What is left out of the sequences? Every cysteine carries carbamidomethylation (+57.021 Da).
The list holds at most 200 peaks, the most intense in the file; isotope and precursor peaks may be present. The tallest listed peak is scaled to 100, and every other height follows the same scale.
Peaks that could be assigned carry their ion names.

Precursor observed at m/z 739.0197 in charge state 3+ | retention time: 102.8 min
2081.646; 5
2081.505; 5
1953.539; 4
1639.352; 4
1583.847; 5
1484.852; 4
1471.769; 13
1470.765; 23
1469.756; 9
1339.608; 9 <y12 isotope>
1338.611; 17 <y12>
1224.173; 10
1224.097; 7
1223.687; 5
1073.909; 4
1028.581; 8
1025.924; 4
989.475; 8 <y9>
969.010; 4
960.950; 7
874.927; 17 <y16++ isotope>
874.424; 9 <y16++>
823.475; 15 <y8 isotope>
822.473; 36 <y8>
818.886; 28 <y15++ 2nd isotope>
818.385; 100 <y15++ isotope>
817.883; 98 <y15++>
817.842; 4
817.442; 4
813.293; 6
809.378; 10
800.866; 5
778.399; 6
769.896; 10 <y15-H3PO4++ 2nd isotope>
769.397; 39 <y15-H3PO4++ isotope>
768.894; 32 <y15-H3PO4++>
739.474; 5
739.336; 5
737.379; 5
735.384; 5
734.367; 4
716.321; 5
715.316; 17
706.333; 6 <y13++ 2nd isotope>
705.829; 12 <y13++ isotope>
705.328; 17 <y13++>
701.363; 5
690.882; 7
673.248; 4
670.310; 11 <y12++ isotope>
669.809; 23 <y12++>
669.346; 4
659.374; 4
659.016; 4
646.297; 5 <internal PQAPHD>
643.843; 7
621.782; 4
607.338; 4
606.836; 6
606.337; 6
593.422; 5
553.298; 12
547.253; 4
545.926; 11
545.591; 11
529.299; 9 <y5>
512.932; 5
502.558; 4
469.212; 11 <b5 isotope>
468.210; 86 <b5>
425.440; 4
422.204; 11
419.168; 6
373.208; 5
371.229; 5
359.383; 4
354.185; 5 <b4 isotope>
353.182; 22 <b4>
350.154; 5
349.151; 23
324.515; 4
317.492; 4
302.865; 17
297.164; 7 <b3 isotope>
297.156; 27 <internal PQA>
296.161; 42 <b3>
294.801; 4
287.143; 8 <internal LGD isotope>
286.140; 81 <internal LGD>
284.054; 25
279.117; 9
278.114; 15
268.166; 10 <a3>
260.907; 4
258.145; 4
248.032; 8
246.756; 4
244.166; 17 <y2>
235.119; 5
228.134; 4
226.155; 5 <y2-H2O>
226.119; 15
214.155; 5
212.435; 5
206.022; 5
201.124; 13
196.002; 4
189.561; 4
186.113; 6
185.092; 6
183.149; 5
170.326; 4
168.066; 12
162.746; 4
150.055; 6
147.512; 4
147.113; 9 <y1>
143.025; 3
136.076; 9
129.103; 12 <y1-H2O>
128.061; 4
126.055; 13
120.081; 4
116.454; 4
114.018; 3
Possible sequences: {"(pyro)-QALGDIPQAPHDS(ph)PPVSPTPK": "99%"}
PTMs: cyclisation to pyroglutamate on the N-terminus and phosphorylation on S13
Intensity explained: 58%
Protein match: Rho guanine nucleotide exchange factor 25 (ARHGEF25, Q86VW2)
Organism: Homo sapiens
Observed mass: 2214.037 Da
Order not shown by the fragments: Q1-L3, P7-Q8, P10-D12, P14-V16, S17-T19

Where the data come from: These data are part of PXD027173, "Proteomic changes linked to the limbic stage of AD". This sample is of Homo sapiens origin. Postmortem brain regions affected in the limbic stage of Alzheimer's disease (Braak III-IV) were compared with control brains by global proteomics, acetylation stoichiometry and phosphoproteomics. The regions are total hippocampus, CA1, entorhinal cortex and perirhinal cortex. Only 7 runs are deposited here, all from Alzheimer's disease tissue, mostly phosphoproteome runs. Conditions of this sample: material: brain tissue, entorhinal cortex; clinical group: Alzheimer's disease (Braak stage III-IV); extract: Fe(III)-IMAC phosphopeptide enrichment. Protein cleavage by trypsin. Tandem mass spectra were obtained on Q Exactive HF by means of HCD fragmentation.